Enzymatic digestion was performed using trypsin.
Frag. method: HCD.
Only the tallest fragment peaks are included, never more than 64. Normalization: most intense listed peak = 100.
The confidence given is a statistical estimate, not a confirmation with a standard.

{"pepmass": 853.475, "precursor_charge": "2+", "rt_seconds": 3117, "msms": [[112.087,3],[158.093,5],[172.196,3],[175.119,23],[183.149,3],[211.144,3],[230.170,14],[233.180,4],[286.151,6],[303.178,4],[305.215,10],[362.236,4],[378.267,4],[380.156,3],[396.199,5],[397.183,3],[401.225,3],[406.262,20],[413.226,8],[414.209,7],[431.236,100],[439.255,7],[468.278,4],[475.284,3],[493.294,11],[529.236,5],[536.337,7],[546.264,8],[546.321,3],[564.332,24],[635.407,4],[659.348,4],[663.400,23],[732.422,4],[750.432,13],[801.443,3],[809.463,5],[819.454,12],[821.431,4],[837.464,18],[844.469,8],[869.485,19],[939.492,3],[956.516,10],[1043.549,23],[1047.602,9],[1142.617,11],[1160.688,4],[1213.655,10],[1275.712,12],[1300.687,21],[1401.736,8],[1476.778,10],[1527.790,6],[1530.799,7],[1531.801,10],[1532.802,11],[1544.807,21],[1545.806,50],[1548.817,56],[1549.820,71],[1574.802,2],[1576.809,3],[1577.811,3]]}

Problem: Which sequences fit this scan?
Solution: (tmtpro)-TSAVSSPLLDQQR (99%)

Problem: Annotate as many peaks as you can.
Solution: {"immonium R-NH3": 112.09, "y1-NH3": 158.09, "y1": 175.12, "int(PL-CO)": 183.15, "int(PL)": 211.14, "y2-NH3": 286.15, "y2": 303.18, "cleaved tag": 305.22, "a1": 378.27, "b1": 406.26, "y3-H2O": 413.23, "y3-NH3": 414.21, "y3": 431.24, "int(PLLD)": 439.26, "b2-H2O": 475.28, "b2": 493.29, "y4-NH3": 529.24, "a3": 536.34, "y4": 546.26, "b3-H2O": 546.32, "b3": 564.33, "a4": 635.41, "y5": 659.35, "b4": 663.40, "b5-H2O": 732.42, "b5": 750.43, "b6-H2O": 819.45, "b6": 837.46, "parent-H2O++": 844.47, "y7": 869.49, "y8-NH3": 939.49, "y8": 956.52, "y9": 1043.55, "b8": 1047.60, "y10": 1142.62, "b9": 1160.69, "y11": 1213.66, "b10": 1275.71, "y12": 1300.69}

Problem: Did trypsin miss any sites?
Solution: No site was missed.

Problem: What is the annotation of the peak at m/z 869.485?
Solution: The peak at m/z 869.485 is assigned to y7, which represents the last 7 residues (PLLDQQR), charge 1+.

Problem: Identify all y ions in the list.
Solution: y1, y2, y3, y4, y5, y7, y8, y9, y10, y11 and y12.

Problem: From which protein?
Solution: Zinc finger CCCH domain-containing protein 13 (ZC3H13, Q5T200, Homo sapiens), residues 237 to 249.